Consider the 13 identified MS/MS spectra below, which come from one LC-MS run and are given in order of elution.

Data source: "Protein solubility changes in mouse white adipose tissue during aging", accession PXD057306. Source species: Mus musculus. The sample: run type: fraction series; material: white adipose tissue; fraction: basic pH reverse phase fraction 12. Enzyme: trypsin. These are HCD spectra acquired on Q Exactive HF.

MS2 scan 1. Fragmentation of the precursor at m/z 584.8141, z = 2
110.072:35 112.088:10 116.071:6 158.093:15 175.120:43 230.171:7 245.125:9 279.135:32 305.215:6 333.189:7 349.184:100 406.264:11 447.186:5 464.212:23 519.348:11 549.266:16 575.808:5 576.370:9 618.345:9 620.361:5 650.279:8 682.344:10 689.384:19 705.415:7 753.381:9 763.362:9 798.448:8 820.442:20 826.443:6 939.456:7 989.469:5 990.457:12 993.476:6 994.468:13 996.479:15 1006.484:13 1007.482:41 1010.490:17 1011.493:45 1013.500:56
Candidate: (tmtpro)-TLGEDSSR
Probability correct: 99%
Not ruled out: none
Mods: a TMTpro tag on the N-terminus
Elemental formula: C41[13C]7H82N12[15N]2O19
Theoretical neutral mass: 1167.6056 Da
From protein: NK13 (Serpinb6b, O08804)
Location: 18-25
Annotation: 112.088 -> Imm-R-NH3; 158.093 -> y(1)-NH3; 175.120 -> y(1); 245.125 -> y(2)-NH3; 305.215 -> tag ion; 349.184 -> y(3); 406.264 -> b(1); 447.186 -> y(4)-NH3; 464.212 -> y(4); 519.348 -> b(2); 575.808 -> prec-H2O++; 576.370 -> b(3); 650.279 -> y(6); 705.415 -> b(4); 763.362 -> y(7); 820.442 -> b(5)

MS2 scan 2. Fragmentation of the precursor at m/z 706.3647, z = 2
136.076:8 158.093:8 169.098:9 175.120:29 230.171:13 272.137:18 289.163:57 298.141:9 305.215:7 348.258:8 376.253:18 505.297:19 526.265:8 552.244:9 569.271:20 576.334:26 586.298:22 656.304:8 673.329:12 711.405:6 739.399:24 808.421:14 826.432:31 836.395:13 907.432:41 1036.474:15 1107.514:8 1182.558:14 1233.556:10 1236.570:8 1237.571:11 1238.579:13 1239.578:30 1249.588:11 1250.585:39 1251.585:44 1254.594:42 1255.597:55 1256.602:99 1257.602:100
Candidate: (tmtpro)-AEAYSPAENR
Probability correct: 99%
Not ruled out: none
Mods: a TMTpro tag on the N-terminus
Elemental formula: C54[13C]7H95N15[15N]2O21
Theoretical neutral mass: 1410.7064 Da
From protein: ATP-binding cassette sub-family D member 2 (Abcd2, Q61285)
Location: 54-63
Annotation: 136.076 -> Imm-Y; 158.093 -> y(1)-NH3; 169.098 -> internal PA; 175.120 -> y(1); 272.137 -> y(2)-NH3; 289.163 -> y(2); 298.141 -> internal PAE; 305.215 -> tag ion; 348.258 -> a(1); 376.253 -> b(1); 505.297 -> b(2); 569.271 -> y(5)-NH3; 576.334 -> b(3); 586.298 -> y(5); 656.304 -> y(6)-NH3; 673.329 -> y(6); 711.405 -> a(4); 739.399 -> b(4); 808.421 -> b(5)-H2O; 826.432 -> b(5); 836.395 -> y(7); 907.432 -> y(8); 1036.474 -> y(9)

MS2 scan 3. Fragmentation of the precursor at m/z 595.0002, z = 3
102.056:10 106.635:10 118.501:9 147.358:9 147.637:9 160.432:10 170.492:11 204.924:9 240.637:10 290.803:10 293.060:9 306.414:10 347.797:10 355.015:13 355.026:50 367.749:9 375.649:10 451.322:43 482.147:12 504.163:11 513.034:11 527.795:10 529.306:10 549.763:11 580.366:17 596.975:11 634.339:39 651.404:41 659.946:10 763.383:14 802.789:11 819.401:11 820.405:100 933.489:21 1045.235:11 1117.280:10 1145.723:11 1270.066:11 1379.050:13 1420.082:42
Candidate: (tmtpro)-DVDEGLQAAEK(tmtpro)
Probability correct: 99%
Not ruled out: none
Mods: a TMTpro tag on the N-terminus and a TMTpro tag on K11
Elemental formula: C64[13C]14H129N15[15N]4O27
Theoretical neutral mass: 1781.9656 Da
From protein: Acetyl-CoA carboxylase 2 (Acacb, E9Q4Z2)
Location: 426-436
Annotation: 102.056 -> Imm-E; 451.322 -> y(1); 580.366 -> y(2); 634.339 -> b(3); 651.404 -> y(3); 763.383 -> b(4); 820.405 -> b(5); 933.489 -> b(6)

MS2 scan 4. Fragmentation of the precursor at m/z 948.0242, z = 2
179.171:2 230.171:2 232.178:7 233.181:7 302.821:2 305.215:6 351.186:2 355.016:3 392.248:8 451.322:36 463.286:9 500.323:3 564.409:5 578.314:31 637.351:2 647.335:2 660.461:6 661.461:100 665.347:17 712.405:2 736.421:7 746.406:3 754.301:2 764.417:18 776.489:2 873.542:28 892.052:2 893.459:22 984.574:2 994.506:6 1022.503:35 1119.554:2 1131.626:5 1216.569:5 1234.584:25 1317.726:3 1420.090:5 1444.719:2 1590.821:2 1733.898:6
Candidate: (tmtpro)-SADSVEEPDPLK(tmtpro)
Probability correct: 99%
Not ruled out: none
Mods: a TMTpro tag on the N-terminus and a TMTpro tag on K12
Elemental formula: C70[13C]14H137N15[15N]4O29
Theoretical neutral mass: 1894.0181 Da
From protein: Junctional cadherin 5-associated protein (Jcad, Q5DTX6)
Location: 1245-1256
Annotation: 305.215 -> tag ion; 392.248 -> b(1); 451.322 -> y(1); 463.286 -> b(2); 564.409 -> y(2); 578.314 -> b(3); 637.351 -> a(4); 647.335 -> b(4)-H2O; 661.461 -> y(3); 665.347 -> b(4); 736.421 -> a(5); 746.406 -> b(5)-H2O; 764.417 -> b(5); 776.489 -> y(4); 873.542 -> y(5); 893.459 -> b(6); 984.574 -> y(6)-H2O; 994.506 -> a(7); 1022.503 -> b(7); 1119.554 -> b(8); 1131.626 -> y(7); 1216.569 -> b(9)-H2O; 1234.584 -> b(9); 1317.726 -> y(9); 1444.719 -> b(11)

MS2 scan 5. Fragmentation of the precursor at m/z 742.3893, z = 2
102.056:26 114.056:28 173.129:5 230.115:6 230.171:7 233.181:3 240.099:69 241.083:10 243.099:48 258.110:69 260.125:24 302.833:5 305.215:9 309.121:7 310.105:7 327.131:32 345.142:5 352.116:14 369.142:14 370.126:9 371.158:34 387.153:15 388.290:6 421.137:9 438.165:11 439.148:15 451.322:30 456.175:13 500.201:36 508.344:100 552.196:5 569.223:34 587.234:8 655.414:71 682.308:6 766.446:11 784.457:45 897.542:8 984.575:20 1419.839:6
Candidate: (ac)-AEQESLEFGK(tmtpro)
Probability correct: 99%
Not ruled out: none
Mods: acetylation on the N-terminus and a TMTpro tag on K10
Elemental formula: C59[13C]7H103N13[15N]2O23
Theoretical neutral mass: 1482.7527 Da
From protein: Unconventional myosin-Id (Myo1d, Q5SYD0)
Location: 2-11
Annotation: 102.056 -> Imm-E; 114.056 -> b(1); 230.115 -> internal EQ-CO; 240.099 -> internal EQ-H2O; 243.099 -> b(2); 258.110 -> internal EQ; 305.215 -> tag ion; 327.131 -> internal QES-H2O; 345.142 -> internal QES; 369.142 -> internal EQE-H2O; 371.158 -> b(3); 387.153 -> internal EQE; 451.322 -> y(1); 500.201 -> b(4); 508.344 -> y(2); 569.223 -> b(5)-H2O; 587.234 -> b(5); 655.414 -> y(3); 682.308 -> b(6)-H2O; 766.446 -> y(4)-H2O; 784.457 -> y(4); 897.542 -> y(5); 984.575 -> y(6)

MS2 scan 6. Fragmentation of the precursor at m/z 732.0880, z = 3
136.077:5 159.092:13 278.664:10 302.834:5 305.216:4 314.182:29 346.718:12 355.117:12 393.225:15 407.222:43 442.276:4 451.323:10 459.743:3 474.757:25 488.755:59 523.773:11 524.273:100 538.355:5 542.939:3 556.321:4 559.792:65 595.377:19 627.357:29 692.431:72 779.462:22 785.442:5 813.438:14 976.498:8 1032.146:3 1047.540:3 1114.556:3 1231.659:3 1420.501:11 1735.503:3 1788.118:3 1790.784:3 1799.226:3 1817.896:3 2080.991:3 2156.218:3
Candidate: (tmtpro)-HNAWYAALALSPGSK(tmtpro)
Probability correct: 99%
Not ruled out: none
Mods: a TMTpro tag on the N-terminus and a TMTpro tag on K15
Elemental formula: C89[13C]14H158N22[15N]4O26
Theoretical neutral mass: 2193.2192 Da
From protein: Probable D-lactate dehydrogenase, mitochondrial (Ldhd, Q7TNG8)
Location: 348-362
Annotation: 136.077 -> Imm-Y; 159.092 -> Imm-W; 278.664 -> b(2)++; 305.216 -> tag ion; 314.182 -> b(3)++; 346.718 -> y(4)++; 407.222 -> b(4)++; 442.276 -> b(1); 451.323 -> y(1); 488.755 -> b(5)++; 524.273 -> b(6)++; 538.355 -> y(2); 556.321 -> b(2); 559.792 -> b(7)++; 595.377 -> y(3); 627.357 -> b(3); 692.431 -> y(4); 779.462 -> y(5); 785.442 -> a(4); 813.438 -> b(4); 976.498 -> b(5); 1047.540 -> b(6); 1231.659 -> b(8)

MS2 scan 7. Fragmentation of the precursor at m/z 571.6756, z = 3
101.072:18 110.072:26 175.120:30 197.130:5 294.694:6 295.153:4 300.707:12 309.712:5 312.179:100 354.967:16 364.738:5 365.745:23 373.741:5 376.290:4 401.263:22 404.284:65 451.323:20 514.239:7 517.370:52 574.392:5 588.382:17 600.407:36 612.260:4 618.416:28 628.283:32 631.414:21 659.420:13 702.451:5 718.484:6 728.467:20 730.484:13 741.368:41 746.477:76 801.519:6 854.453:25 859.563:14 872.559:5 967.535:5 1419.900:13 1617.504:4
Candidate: (tmtpro)-VLTQLLLNSDHR
Probability correct: 99%
Not ruled out: none
Mods: a TMTpro tag on the N-terminus
Elemental formula: C69[13C]7H130N20[15N]2O22
Theoretical neutral mass: 1711.9906 Da
From protein: Protein odr-4 homolog (Odr4, Q4PJX1)
Location: 255-266
Annotation: 101.072 -> Imm-Q; 110.072 -> Imm-H; 175.120 -> y(1); 295.153 -> y(2)-NH3; 312.179 -> y(2); 376.290 -> a(1); 404.284 -> b(1); 514.239 -> y(4); 517.370 -> b(2); 600.407 -> b(3)-H2O; 618.416 -> b(3); 628.283 -> y(5); 718.484 -> a(4); 728.467 -> b(4)-H2O; 741.368 -> y(6); 746.477 -> b(4); 854.453 -> y(7); 859.563 -> b(5); 967.535 -> y(8)
Another precursor seems to contribute: (tmtpro)-VVAGVAAALAHK(tmtpro), charge 3, m/z 572.37; its peaks: 451.323 -> y(1); 574.392 -> b(3); 588.382 -> y(2); 631.414 -> b(4); 659.420 -> y(3); 730.484 -> b(5); 801.519 -> b(6); 872.559 -> b(7)

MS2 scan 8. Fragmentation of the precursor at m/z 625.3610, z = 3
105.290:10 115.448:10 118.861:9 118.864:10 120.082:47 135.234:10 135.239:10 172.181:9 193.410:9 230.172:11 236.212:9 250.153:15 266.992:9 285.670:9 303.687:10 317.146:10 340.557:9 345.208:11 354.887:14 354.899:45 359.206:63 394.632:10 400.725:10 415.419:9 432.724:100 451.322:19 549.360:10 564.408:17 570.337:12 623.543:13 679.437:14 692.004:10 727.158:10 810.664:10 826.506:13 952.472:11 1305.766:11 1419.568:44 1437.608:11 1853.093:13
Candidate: (tmtpro)-HGAFM(ox)LAFDLK(tmtpro)
Probability correct: 99%
Not ruled out: none
Mods: a TMTpro tag on the N-terminus, oxidation on M5 and a TMTpro tag on K11
Elemental formula: C75[13C]14H138N16[15N]4O21S
Theoretical neutral mass: 1873.0417 Da
Annotation: 120.082 -> Imm-F; 250.153 -> b(2)++; 285.670 -> b(3)++; 359.206 -> b(4)++; 432.724 -> b(5)++; 451.322 -> y(1); 564.408 -> y(2); 570.337 -> b(3); 679.437 -> y(3); 826.506 -> y(4)

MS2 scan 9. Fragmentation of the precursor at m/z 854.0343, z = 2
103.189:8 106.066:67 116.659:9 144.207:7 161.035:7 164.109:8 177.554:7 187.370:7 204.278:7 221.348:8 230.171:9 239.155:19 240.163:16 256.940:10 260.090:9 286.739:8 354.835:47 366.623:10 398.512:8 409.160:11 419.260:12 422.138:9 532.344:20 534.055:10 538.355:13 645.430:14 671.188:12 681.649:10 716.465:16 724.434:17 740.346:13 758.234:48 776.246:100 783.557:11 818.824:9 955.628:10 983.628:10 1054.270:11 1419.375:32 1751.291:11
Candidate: (tmtpro)-NLLAGPIWSK(tmtpro)
Probability correct: 99%
Not ruled out: none
Mods: a TMTpro tag on the N-terminus and a TMTpro tag on K10
Elemental formula: C68[13C]14H133N15[15N]4O19
Theoretical neutral mass: 1706.0376 Da
From protein: tRNA endonuclease ANKZF1 (Ankzf1, Q80UU1)
Location: 301-310
Annotation: 419.260 -> b(1); 532.344 -> b(2); 538.355 -> y(2); 645.430 -> b(3); 716.465 -> b(4); 724.434 -> y(3); 955.628 -> a(7); 983.628 -> b(7)

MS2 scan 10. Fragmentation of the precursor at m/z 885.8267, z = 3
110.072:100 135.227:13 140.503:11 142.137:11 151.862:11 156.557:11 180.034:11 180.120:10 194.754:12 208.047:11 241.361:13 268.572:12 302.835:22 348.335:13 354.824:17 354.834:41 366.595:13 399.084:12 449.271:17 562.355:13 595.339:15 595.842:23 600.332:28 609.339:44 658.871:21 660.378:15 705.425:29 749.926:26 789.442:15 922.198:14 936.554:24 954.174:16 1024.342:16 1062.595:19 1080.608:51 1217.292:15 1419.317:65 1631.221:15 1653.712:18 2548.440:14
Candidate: (tmtpro)-GSIFNLGSHVLSLEQGNM(ox)K(tmtpro)
Probability correct: 90%
Not ruled out: none
Mods: a TMTpro tag on the N-terminus, oxidation on M18 and a TMTpro tag on K19
Elemental formula: C104[13C]14H193N27[15N]4O35S
Theoretical neutral mass: 2654.4347 Da
From protein: Pregnancy zone protein (Pzp, Q61838)
Location: 502-520
Annotation: 110.072 -> Imm-H; 449.271 -> b(2); 562.355 -> b(3); 600.332 -> b(9)-H2O++; 609.339 -> b(9)++; 658.871 -> b(10)++; 705.425 -> y(4)-CH4SO; 749.926 -> b(12)-H2O++; 936.554 -> b(6); 1062.595 -> b(8)-H2O; 1080.608 -> b(8)

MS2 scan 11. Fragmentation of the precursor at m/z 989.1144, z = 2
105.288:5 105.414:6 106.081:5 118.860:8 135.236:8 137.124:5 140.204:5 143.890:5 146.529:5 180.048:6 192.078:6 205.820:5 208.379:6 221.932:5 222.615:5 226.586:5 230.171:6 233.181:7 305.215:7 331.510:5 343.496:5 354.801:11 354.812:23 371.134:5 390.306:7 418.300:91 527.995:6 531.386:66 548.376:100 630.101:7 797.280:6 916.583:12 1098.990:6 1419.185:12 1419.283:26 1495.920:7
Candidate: (tmtpro)-LLPAFNTPTGIPK(tmtpro)
Probability correct: 90%
Not ruled out: none
Mods: a TMTpro tag on the N-terminus and a TMTpro tag on K13
Elemental formula: C81[13C]14H155N17[15N]4O23
Theoretical neutral mass: 1976.1956 Da
From protein: alpha-1,2-Mannosidase (Man1c1, Q6NXK9)
Location: 286-298
Annotation: 305.215 -> tag ion; 390.306 -> a(1); 418.300 -> b(1); 531.386 -> b(2); 548.376 -> y(2); 916.583 -> y(6)

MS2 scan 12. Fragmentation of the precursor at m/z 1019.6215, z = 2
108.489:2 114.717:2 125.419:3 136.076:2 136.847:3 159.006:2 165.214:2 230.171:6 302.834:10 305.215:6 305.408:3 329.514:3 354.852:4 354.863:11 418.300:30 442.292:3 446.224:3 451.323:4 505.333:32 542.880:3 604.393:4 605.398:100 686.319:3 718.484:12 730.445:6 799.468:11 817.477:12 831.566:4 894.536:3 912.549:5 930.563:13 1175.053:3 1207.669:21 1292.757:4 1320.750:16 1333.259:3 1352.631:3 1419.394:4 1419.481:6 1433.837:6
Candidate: (tmtpro)-LSPQSIYNLLPGK(tmtpro)
Probability correct: 99%
Not ruled out: none
Mods: a TMTpro tag on the N-terminus and a TMTpro tag on K13
Elemental formula: C82[13C]14H158N18[15N]4O25
Theoretical neutral mass: 2037.2120 Da
From protein: Pregnancy zone protein (Pzp, Q61838)
Location: 612-624
Annotation: 136.076 -> Imm-Y; 305.215 -> tag ion; 418.300 -> b(1); 451.323 -> y(1); 505.333 -> b(2); 605.398 -> y(3); 718.484 -> y(4); 730.445 -> b(4); 799.468 -> b(5)-H2O; 817.477 -> b(5); 831.566 -> y(5); 912.549 -> b(6)-H2O; 930.563 -> b(6); 1207.669 -> b(8); 1292.757 -> a(9); 1320.750 -> b(9); 1433.837 -> b(10)

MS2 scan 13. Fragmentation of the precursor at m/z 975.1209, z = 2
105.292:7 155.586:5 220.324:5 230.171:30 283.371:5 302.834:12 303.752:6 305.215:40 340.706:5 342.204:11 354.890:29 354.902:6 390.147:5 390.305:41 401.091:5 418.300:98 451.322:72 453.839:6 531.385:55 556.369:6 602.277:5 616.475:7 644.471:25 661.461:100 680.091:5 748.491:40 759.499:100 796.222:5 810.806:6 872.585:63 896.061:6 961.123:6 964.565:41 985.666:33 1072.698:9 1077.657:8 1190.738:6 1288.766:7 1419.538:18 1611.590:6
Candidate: (tmtpro)-IILDLISESPIK(tmtpro)
Probability correct: 99%
Not ruled out: none
Mods: a TMTpro tag on the N-terminus and a TMTpro tag on K12
Elemental formula: C78[13C]14H159N15[15N]4O25
Theoretical neutral mass: 1948.2106 Da
From protein: Heterogeneous nuclear ribonucleoprotein K (Hnrnpk, P61979)
Location: 208-219
Annotation: 305.215 -> tag ion; 342.204 -> internal ILD; 390.305 -> a(1); 418.300 -> b(1); 451.322 -> y(1); 531.385 -> b(2); 616.475 -> a(3); 644.471 -> b(3); 661.461 -> y(3); 748.491 -> y(4); 759.499 -> b(4); 872.585 -> b(5); 964.565 -> y(6); 985.666 -> b(6); 1072.698 -> b(7); 1077.657 -> y(7); 1190.738 -> y(8); 1288.766 -> b(9)